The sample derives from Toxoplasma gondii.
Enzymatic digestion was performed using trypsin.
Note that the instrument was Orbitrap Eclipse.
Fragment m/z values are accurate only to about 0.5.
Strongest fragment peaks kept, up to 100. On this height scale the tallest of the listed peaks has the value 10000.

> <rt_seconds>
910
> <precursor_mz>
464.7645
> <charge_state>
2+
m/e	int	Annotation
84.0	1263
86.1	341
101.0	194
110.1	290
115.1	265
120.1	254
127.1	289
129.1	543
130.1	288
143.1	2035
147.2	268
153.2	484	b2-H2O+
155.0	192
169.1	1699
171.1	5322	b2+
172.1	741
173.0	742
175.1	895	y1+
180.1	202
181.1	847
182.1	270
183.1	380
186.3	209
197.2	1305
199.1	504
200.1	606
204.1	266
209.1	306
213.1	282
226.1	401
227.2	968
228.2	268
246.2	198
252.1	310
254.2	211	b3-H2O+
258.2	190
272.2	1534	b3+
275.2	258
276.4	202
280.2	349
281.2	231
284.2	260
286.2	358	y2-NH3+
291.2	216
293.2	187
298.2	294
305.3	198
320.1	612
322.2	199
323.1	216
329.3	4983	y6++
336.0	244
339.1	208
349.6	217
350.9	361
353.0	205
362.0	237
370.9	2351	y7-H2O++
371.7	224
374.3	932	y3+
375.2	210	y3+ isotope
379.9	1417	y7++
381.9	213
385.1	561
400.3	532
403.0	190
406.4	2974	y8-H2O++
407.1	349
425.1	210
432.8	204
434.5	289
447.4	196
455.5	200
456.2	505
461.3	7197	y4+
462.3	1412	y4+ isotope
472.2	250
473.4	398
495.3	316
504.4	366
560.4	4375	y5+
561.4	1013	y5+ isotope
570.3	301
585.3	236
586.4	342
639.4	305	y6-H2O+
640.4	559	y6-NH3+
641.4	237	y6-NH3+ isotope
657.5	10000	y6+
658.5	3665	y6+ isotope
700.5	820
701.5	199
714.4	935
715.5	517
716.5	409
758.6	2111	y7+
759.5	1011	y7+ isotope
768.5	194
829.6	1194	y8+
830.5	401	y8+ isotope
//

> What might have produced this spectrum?
VATPVSAQR
Certainty: firm

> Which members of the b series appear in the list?
b2 and b3.